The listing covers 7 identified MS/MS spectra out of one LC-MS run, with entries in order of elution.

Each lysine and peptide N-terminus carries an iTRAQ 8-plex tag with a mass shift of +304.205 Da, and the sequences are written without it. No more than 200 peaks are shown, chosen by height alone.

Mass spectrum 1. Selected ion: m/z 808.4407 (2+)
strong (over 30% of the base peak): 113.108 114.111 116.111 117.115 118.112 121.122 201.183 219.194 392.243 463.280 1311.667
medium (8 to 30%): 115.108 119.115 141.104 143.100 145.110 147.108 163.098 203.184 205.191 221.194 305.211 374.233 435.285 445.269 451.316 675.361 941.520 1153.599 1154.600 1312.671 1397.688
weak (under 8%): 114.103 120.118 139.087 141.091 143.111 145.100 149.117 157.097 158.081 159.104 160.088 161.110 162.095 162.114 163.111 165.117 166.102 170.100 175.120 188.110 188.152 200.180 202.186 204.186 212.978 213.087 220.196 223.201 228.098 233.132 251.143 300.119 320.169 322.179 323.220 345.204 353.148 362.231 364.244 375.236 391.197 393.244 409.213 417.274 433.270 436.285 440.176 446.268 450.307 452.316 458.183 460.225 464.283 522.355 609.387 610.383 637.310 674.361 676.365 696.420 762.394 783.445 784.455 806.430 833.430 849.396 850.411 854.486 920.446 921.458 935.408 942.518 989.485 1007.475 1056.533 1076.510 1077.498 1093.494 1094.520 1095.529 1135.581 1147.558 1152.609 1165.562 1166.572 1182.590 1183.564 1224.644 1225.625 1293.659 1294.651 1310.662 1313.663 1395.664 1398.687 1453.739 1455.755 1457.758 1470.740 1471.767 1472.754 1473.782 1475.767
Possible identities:
#1 SAPDSASSSAK (99%)
Elemental formula: C53[13C]14H114N18[15N]2O25; Backbone bonds with an ion: 10 of 10; Protein: Synapsin-1 (A0A3Q1EXW1); Order not shown by the fragments: none
Explained peaks:
113.11	reporter ion
114.10	reporter ion
114.11	reporter ion
115.11	reporter ion
116.11	reporter ion
117.12	reporter ion
118.11	reporter ion
119.12	reporter ion
120.12	reporter ion
121.12	reporter ion
300.12	internal PDS
305.21	tag ion
364.24	a1
392.24	b1
393.24	b1 13C
435.29	a2
436.29	a2 13C
445.27	b2-H2O
451.32	y1
452.32	y1 13C
463.28	b2
464.28	b2 13C
522.36	y2
609.39	y3
675.36	b4
676.37	b4 13C
696.42	y4
762.39	b5
783.45	y5
784.46	y5 13C
833.43	b6
854.49	y6
941.52	y7
942.52	y7 13C
989.49	b8-H2O
1056.53	y8
1076.51	b9-H2O
1094.52	b9
1095.53	b9 13C
1135.58	y9-H2O
1147.56	b10-H2O
1153.60	y9
1154.60	y9 13C
1165.56	b10
1166.57	b10 13C
1224.64	y10

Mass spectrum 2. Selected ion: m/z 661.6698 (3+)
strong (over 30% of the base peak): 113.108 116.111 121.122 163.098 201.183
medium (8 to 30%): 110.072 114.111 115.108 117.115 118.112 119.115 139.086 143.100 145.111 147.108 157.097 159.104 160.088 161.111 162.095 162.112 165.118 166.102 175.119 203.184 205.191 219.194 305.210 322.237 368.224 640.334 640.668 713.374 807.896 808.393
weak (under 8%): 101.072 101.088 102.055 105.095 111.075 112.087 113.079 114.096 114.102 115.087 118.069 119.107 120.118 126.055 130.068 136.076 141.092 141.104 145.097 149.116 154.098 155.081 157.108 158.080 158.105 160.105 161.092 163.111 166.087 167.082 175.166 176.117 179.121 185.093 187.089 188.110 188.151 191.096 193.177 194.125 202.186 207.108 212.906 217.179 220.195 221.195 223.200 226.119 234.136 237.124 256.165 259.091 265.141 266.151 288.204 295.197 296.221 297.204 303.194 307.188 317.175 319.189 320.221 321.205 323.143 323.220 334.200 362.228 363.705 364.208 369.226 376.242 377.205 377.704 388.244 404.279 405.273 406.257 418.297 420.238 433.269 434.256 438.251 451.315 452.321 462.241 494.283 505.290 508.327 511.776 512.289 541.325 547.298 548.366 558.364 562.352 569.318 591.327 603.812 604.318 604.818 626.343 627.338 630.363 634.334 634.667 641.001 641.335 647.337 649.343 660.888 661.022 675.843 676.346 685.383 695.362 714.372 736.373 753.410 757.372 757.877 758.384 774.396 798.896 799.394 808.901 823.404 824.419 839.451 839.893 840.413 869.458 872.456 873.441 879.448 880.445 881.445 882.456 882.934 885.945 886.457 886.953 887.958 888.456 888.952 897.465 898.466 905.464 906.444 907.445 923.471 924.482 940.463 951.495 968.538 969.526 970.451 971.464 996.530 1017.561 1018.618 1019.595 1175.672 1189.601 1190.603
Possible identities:
#1 TYGSPSVM[Oxidation]SSTAYRR (90%)
Elemental formula: C77[13C]7H135N24[15N]O28S; Backbone bonds with an ion: 10 of 14; Protein: Neuronal intermediate filament family member 1 (A0A3Q1FXX1); Order not shown by the fragments: P5-S6, S10-A12, Y13-R14
Explained peaks:
112.09	immonium R-NH3
113.11	reporter ion
114.10	reporter ion
114.11	reporter ion
115.11	reporter ion
116.11	reporter ion
117.12	reporter ion
118.11	reporter ion
119.11	reporter ion
119.12	reporter ion
120.12	reporter ion
121.12	reporter ion
136.08	immonium Y
157.11	y1-H2O
175.12	y1
305.21	tag ion
377.21	y6^2+
377.70	y6^2+ 13C
406.26	b1
494.28	y3
541.33	a2
569.32	b2
626.34	b3
640.33	p-CH4SO^3+
640.67	p-CH4SO^3+ 13C
641.00	p-CH4SO^3+ 13C2
641.34	p-CH4SO^3+ 13C3
649.34	y5-NH3
685.38	a4
695.36	b4-H2O
713.37	b4
714.37	b4 13C
736.37	y6-NH3
753.41	y6
823.40	y7-NH3
840.41	y7
879.45	b6-H2O
880.45	b6-H2O 13C
881.45	b6-H2O 13C2
882.46	b6-H2O 13C3
897.47	b6
898.47	b6 13C
923.47	y8-CH4SO
924.48	y8-CH4SO 13C
968.54	a7
970.45	y8-NH3
996.53	b7

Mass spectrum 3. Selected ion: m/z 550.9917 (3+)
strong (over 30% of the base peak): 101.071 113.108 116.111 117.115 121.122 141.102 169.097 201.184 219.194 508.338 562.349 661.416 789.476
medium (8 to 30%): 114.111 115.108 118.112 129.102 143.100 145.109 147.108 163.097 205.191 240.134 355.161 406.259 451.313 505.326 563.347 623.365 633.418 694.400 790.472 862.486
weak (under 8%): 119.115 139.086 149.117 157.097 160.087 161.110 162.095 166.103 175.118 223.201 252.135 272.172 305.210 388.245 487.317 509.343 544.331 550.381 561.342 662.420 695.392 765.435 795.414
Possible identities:
#1 TVGVQPAADGK (99%)
Elemental formula: C58[13C]14H123N19[15N]2O22; Backbone bonds with an ion: 10 of 10; Protein: Large ribosomal subunit protein eL28 (A0A3Q1GUV7); Order not shown by the fragments: none
Explained peaks:
101.07	immonium Q
113.11	reporter ion
114.11	reporter ion
115.11	reporter ion
116.11	reporter ion
117.12	reporter ion
118.11	reporter ion
119.12	reporter ion
121.12	reporter ion
129.10	internal VG-CO
141.10	internal PA-CO
157.10	internal VG
169.10	internal PA
240.13	internal PAA
305.21	tag ion
355.16	internal PAAD
406.26	b1
451.31	y1
487.32	b2-H2O
505.33	b2
508.34	y2
509.34	y2 13C
544.33	b3-H2O
562.35	b3
563.35	b3 13C
623.37	y3
633.42	a4
661.42	b4
662.42	b4 13C
694.40	y4
765.44	y5
789.48	b5
790.47	b5 13C
862.49	y6

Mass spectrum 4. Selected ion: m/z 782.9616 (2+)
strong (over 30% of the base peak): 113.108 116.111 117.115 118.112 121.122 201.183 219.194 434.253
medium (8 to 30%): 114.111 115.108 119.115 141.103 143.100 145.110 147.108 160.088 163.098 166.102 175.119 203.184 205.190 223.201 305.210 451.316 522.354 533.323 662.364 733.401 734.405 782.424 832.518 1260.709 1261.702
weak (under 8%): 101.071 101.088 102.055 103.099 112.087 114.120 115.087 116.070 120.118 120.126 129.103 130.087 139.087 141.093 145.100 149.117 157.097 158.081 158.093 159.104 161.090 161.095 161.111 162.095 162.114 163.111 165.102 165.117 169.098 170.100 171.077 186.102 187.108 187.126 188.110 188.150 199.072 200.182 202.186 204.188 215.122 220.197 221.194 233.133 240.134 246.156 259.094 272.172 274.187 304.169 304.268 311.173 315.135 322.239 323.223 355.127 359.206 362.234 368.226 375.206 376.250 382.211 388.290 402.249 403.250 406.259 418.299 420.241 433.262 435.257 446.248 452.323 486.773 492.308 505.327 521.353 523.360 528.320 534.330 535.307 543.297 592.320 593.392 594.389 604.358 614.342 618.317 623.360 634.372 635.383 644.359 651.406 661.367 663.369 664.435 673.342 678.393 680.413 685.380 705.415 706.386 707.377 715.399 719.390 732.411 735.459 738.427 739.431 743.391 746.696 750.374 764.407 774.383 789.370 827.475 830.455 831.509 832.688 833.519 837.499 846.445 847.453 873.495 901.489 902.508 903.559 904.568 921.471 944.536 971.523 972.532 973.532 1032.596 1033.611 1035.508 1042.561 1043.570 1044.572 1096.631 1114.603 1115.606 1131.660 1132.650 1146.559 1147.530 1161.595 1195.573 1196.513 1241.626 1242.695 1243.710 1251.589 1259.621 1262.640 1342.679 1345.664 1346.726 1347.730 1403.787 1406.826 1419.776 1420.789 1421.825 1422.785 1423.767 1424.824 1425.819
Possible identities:
#1 EVEAPAAAAK (99%)
Elemental formula: C55[13C]14H117N17[15N]2O21; Backbone bonds with an ion: 9 of 9; Protein: Neuromodulin (A0A3Q1GSC1); Order not shown by the fragments: none
Explained peaks:
102.06	immonium E
113.11	reporter ion
114.11	reporter ion
114.12	reporter ion
115.11	reporter ion
116.11	reporter ion
117.12	reporter ion
118.11	reporter ion
119.12	reporter ion
120.12	reporter ion
121.12	reporter ion
240.13	internal APA
305.21	tag ion
311.17	internal APAA
406.26	a1
434.25	b1
435.26	b1 13C
451.32	y1
452.32	y1 13C
505.33	a2
522.35	y2
523.36	y2 13C
533.32	b2
534.33	b2 13C
593.39	y3
634.37	a3
644.36	b3-H2O
662.36	b3
663.37	b3 13C
664.44	y4
715.40	b4-H2O
733.40	b4
734.41	b4 13C
735.46	y5
830.46	b5
832.52	y6
833.52	y6 13C
873.50	a6
901.49	b6
903.56	y7
904.57	y7 13C
944.54	a7
972.53	b7
973.53	b7 13C
1032.60	y8
1043.57	b8
1044.57	b8 13C
1114.60	b9
1115.61	b9 13C
1131.66	y9

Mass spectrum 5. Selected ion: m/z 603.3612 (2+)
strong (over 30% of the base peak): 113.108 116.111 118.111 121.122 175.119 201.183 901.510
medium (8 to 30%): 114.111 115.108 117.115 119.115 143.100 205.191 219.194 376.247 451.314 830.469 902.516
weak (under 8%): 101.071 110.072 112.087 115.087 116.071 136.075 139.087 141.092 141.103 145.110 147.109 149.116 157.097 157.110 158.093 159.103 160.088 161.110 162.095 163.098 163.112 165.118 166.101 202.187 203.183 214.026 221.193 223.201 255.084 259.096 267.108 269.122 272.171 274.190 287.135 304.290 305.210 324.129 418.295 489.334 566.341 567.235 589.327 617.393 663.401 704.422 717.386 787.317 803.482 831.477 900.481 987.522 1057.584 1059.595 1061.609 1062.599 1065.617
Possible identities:
#1 ALQSVVER (99%)
Elemental formula: C45[13C]7H92N15[15N]O16; Backbone bonds with an ion: 6 of 7; Protein: Pyridoxal phosphate homeostasis protein (PROSC, A0A3Q1ETS8); Order not shown by the fragments: V6-E7
Explained peaks:
101.07	immonium Q
112.09	immonium R-NH3
113.11	reporter ion
114.11	reporter ion
115.11	reporter ion
116.11	reporter ion
117.12	reporter ion
118.11	reporter ion
119.12	reporter ion
121.12	reporter ion
157.11	y1-H2O
158.09	y1-NH3
175.12	y1
287.14	y2-NH3
305.21	tag ion
376.25	b1
489.33	b2
589.33	y5
617.39	b3
704.42	b4
717.39	y6
803.48	b5
830.47	y7
831.48	y7 13C

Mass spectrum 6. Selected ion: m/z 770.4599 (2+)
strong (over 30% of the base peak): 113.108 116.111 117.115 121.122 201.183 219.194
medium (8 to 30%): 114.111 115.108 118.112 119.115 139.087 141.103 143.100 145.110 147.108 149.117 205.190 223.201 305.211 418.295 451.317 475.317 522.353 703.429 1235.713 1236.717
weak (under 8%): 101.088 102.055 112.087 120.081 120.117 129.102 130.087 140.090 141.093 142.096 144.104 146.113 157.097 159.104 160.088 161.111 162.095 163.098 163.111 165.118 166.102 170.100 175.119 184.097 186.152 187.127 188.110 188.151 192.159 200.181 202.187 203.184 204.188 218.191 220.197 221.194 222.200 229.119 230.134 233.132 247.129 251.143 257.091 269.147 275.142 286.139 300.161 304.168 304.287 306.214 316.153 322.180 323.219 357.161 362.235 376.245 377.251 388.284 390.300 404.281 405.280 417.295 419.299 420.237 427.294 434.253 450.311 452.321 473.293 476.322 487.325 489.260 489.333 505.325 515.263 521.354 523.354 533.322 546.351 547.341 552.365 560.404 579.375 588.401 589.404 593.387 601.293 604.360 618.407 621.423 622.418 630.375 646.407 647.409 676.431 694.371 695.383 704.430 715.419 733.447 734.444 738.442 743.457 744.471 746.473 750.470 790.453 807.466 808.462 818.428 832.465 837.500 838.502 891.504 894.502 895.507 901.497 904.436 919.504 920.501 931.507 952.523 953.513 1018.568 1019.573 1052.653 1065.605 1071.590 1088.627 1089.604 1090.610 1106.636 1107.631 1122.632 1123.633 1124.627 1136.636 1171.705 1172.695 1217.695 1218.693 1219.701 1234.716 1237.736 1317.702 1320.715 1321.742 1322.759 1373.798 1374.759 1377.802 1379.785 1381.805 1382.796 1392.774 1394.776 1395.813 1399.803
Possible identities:
#1 IGLDSEVAK (99%)
Elemental formula: C54[13C]14H118N16[15N]2O21; Backbone bonds with an ion: 8 of 8; Protein: Mannose-6-phosphate isomerase (A0A3Q1H414); Order not shown by the fragments: none
Explained peaks:
102.06	immonium E
113.11	reporter ion
114.11	reporter ion
115.11	reporter ion
116.11	reporter ion
117.12	reporter ion
118.11	reporter ion
119.12	reporter ion
120.12	reporter ion
121.12	reporter ion
286.14	internal GLD
305.21	tag ion
306.21	tag ion 13C
390.30	a1
418.30	b1
419.30	b1 13C
451.32	y1
452.32	y1 13C
475.32	b2
476.32	b2 13C
505.33	y2-NH3
522.35	y2
523.35	y2 13C
560.40	a3
588.40	b3
589.40	b3 13C
621.42	y3
703.43	b4
704.43	b4 13C
733.45	y4-NH3
734.44	y4-NH3 13C
750.47	y4
790.45	b5
837.50	y5
838.50	y5 13C
891.50	a6
901.50	b6-H2O
919.50	b6
920.50	b6 13C
952.52	y6
1018.57	b7
1019.57	b7 13C
1065.61	y7
1071.59	b8-H2O
1089.60	b8
1090.61	b8 13C
1122.63	y8
1123.63	y8 13C
1124.63	y8 13C2

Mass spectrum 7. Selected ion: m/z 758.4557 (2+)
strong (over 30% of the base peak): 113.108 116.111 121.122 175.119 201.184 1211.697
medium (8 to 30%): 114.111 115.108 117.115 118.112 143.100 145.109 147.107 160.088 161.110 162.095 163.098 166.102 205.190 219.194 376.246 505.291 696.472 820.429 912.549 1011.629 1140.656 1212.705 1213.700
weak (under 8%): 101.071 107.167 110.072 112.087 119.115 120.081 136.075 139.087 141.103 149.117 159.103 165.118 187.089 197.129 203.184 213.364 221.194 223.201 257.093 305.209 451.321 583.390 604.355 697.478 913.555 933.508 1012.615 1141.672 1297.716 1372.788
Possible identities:
#1 AEVSELPVIVR (99%)
Elemental formula: C61[13C]7H118N17[15N]O20; Backbone bonds with an ion: 6 of 10; Protein: Glycine--tRNA ligase (A0A3Q1GP25); Order not shown by the fragments: S4-E5, P7-V10
Explained peaks:
112.09	immonium R-NH3
113.11	reporter ion
114.11	reporter ion
115.11	reporter ion
116.11	reporter ion
117.12	reporter ion
118.11	reporter ion
119.12	reporter ion
121.12	reporter ion
175.12	y1
305.21	tag ion
376.25	b1
505.29	b2
583.39	y5
604.36	b3
696.47	y6
697.48	y6 13C
820.43	b5
912.55	y8
913.56	y8 13C
933.51	b6
1011.63	y9
1140.66	y10

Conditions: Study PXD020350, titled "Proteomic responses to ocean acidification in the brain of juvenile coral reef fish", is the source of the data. Sample source (organism): Acanthochromis polyacanthus. The proteins underwent trypsin digestion. Instrument used: Q Exactive HF.